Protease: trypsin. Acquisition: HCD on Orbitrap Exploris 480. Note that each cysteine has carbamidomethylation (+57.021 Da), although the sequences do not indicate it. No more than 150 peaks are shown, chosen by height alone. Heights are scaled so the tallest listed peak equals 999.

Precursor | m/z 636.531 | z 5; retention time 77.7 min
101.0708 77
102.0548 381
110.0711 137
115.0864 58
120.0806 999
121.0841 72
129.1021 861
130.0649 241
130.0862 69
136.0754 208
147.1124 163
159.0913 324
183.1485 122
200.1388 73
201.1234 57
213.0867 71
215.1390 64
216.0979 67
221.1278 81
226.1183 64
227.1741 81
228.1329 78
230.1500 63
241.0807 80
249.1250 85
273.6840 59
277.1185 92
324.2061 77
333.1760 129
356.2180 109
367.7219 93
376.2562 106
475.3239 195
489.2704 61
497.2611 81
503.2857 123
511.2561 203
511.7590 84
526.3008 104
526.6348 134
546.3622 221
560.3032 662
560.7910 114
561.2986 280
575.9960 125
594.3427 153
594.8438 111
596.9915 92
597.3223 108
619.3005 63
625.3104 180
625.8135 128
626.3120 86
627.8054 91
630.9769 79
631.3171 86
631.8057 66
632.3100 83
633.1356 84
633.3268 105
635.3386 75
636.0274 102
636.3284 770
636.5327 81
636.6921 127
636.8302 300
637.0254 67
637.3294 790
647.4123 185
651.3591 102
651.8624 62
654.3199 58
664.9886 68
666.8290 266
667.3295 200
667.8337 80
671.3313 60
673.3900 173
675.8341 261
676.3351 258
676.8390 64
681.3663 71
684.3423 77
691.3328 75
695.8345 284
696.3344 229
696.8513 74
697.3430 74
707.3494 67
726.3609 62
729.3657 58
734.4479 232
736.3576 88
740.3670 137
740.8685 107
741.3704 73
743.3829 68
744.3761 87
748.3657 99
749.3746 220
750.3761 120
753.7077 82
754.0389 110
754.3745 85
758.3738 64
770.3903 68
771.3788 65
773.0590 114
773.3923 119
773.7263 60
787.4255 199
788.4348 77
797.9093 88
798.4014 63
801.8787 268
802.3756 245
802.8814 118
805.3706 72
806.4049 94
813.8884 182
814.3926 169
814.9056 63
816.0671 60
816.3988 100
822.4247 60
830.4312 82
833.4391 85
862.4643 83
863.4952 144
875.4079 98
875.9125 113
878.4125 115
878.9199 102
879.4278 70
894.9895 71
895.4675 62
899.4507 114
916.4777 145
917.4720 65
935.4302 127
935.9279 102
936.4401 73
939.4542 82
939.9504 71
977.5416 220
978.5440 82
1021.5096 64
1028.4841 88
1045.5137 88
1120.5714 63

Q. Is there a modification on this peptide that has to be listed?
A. None to report.

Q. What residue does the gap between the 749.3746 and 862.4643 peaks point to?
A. The match is leucine or isoleucine (L/I): gap 113.0897, residue mass 113.0841.

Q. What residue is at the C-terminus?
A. Lysine, symbol K.

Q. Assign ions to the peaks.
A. 147.1124 y1+, 376.2562 y3+, 475.3239 y4+, 546.3622 y5+, 273.6840 y5++, 647.4123 y6+, 324.2061 y6++, 734.4479 y7+, 367.7219 y7++, 977.5416 y9+, 489.2704 y9++, 594.3427 y11++, 651.3591 y12++, 526.3008 y14+++, 894.9895 y16++, 596.9915 y16+++, 773.0590 y20+++, 749.3746 b6+, 862.4643 b7+, 695.8345 b11++, 744.3761 b12++, 801.8787 b13++, 875.4079 b14++, 939.4542 b15++, 753.7077 b19+++, 878.4125 b22+++, 129.1021 y1-H2O+, 130.0862 y1-NH3+, 228.1329 b4-NH3++, 1120.5714 b9-H2O+, 560.7910 b9-H2O++, 633.1356 precursor-NH3^5, 636.5327 precursor^5, 102.0548 imm(E), 110.0711 imm(H), 120.0806 imm(F), 136.0754 imm(Y), 159.0913 imm(W), 121.0841 imm(F) M+1, 526.6348 y14+++ M+1, 594.8438 y11++ M+1, 597.3223 y16+++ M+1, 651.8624 y12++ M+1, 696.3344 b11++ M+1, 750.3761 b6+ M+1, 754.0389 b19+++ M+1, 754.3745 b19+++ M+2, 773.3923 y20+++ M+1, 773.7263 y20+++ M+2, 802.3756 b13++ M+1, 802.8814 b13++ M+2, 875.9125 b14++ M+1, 939.9504 b15++ M+1, 978.5440 y9+ M+1

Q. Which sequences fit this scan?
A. KLETYNIFEHDPDFKNPIGWSTAVTKK
Assignment confidence: 99%
Probably mixed in: TNKPHESNIVETFEENLGGIGEK (4+), giving 216.0979 b2+, 333.1760 y3+, 503.2857 y5+, 560.3032 y6+, 673.3900 y7+, 707.3494 b6+, 787.4255 y8+, 916.4777 y9+, 1021.5096 b9+, 1045.5137 y10+